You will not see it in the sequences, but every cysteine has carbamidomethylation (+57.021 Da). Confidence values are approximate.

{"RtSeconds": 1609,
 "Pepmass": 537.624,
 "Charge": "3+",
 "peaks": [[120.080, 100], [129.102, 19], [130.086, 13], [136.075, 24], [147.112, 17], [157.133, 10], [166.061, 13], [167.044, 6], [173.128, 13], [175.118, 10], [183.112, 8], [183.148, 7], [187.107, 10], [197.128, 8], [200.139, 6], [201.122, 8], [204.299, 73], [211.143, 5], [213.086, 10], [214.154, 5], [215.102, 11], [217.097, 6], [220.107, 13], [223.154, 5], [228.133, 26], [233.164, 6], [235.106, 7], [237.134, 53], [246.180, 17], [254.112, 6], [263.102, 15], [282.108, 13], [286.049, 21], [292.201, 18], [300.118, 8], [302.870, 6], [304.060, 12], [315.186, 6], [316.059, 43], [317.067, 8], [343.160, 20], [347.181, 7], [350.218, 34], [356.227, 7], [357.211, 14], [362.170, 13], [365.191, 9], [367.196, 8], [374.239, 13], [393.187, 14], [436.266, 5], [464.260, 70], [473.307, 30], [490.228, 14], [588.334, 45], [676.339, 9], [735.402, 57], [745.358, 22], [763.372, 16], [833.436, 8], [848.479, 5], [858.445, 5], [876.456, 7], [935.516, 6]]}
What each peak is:
* 147.11 = y1 +K
* 246.18 = y2 +V
* 374.24 = y3 +Q
* 473.31 = y4 +V
* 588.33 = y5 +D
* 735.40 = y6 +F
* 848.48 = y7 +L
* 935.52 = y8 +S
* 237.13 = b2 +VH
* 350.22 = b3 +I
* 464.26 = b4 +N
* 676.34 = b6 +PN[Deamidated]
* 763.37 = b7 +S
* 876.46 = b8 +L
* 129.10 = y1-H2O
* 130.09 = y1-NH3
* 356.23 = y3-H2O
* 357.21 = y3-NH3
* 745.36 = b7-H2O
* 858.45 = b8-H2O
* 436.27 = a4
* 173.13 = internal-SL-CO
* 183.11 = internal-SL-H2O
* 187.11 = internal-DV-CO
* 200.14 = internal-IN-CO
* 201.12 = internal-SL
* 213.09 = internal-PN[Deamidated]
* 215.10 = internal-DV
* 228.13 = internal-IN
* 235.11 = internal-FD-CO
* 263.10 = internal-FD
* 282.11 = internal-PN[Deamidated]S-H2O
* 300.12 = internal-PN[Deamidated]S
* 343.16 = internal-DVQ
* 362.17 = internal-FDV
* 365.19 = internal-HIN
* 490.23 = internal-FDVQ
* 120.08 = F immonium
Best match: VHINPN[Deamidated]SLFDVQVK
How sure: 95%
Molecular formula: C73H115N19O22
Bonds covered: 11 of 13
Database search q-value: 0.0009
Precursor neutral mass: 1609.850 Da
Residues the ladder does not order: V1-H2, P5-N6

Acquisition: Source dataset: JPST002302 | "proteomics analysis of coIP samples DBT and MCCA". Organism of origin: Mus musculus. Protease for the digest: trypsin. Spectra were acquired by HCD fragmentation; the instrument was Q Exactive.